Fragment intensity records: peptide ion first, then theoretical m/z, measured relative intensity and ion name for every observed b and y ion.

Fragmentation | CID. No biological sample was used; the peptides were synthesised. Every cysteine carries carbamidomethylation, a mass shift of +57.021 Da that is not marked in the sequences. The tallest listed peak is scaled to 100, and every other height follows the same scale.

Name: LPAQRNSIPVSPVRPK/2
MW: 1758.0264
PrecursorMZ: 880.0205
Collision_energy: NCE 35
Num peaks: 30
400.267 2 y3
410.240 2 b4
440.274 4 y8++
489.280 1 b9++
538.814 3 b10++
540.332 1 y10++
566.341 9 b5
582.330 1 b11++
596.388 8 y5
597.354 2 y11++
675.404 4 y12++
680.384 10 b6
680.391 10 b13++
683.420 12 y6
739.434 10 y13++
758.441 100 b14++
767.416 51 b7
774.952 8 y14++
782.488 4 y7
806.968 36 b15++
880.500 1 b8
977.553 1 b9
992.625 9 y9
1076.621 9 b10
1079.657 11 y10
1163.653 17 b11
1193.700 29 y11
1359.774 6 b13
1477.860 1 y13
1515.875 1 b14

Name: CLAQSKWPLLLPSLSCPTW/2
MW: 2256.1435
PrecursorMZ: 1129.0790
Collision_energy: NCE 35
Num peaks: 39
345.159 1 b3
403.198 6 y3
473.218 1 b4
560.250 1 b5
563.228 3 y4
599.326 1 b10++
650.260 2 y5
655.868 1 b11++
688.345 3 b6
704.394 1 b12++
763.344 1 y6
804.453 1 b14++
849.458 1 y14++
850.376 1 y7
874.424 13 b7
892.974 1 y15++
947.429 100 y8
957.003 1 y16++
971.477 1 b8
976.510 1 b17++
1027.034 2 b18++
1049.064 1 y18++
1060.513 44 y9
1084.561 8 b9
1173.597 6 y10
1197.645 37 b10
1286.681 1 y11
1310.729 87 b11
1383.734 17 y12
1407.782 1 b12
1494.814 2 b13
1569.813 6 y13
1607.898 7 b14
1694.930 3 b15
1697.908 2 y14
1784.940 2 y15
1854.960 8 b16
1912.999 1 y16
1984.036 1 y17

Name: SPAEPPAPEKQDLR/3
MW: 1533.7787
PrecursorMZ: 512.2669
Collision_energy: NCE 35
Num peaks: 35
175.119 2 y1
185.092 8 b2
202.119 1 y3++
256.129 11 b3
266.148 1 y4++
288.203 64 y2
330.195 1 y5++
385.172 36 b4
394.717 1 y6++
403.230 1 y3
443.243 7 y7++
478.762 1 y8++
482.225 3 b5
502.756 1 b10++
527.288 3 y9++
531.289 2 y4
566.785 2 b11++
575.814 100 y10++
579.277 1 b6
624.299 76 b12++
640.336 20 y11++
650.314 5 b7
659.383 2 y5
675.854 80 y12++
680.841 3 b13++
724.381 1 y13++
747.367 1 b8
788.426 1 y6
876.410 1 b9
885.479 2 y7
956.516 1 y8
1004.505 1 b10
1053.569 1 y9
1150.621 1 y10
1279.664 1 y11

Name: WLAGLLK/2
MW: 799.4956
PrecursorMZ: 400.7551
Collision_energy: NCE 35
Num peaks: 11
147.113 1 y1
260.197 1 y2
300.171 40 b2
371.208 5 b3
373.281 1 y3
428.229 1 b4
430.302 8 y4
501.340 100 y5
541.313 1 b5
614.424 17 y6
654.397 2 b6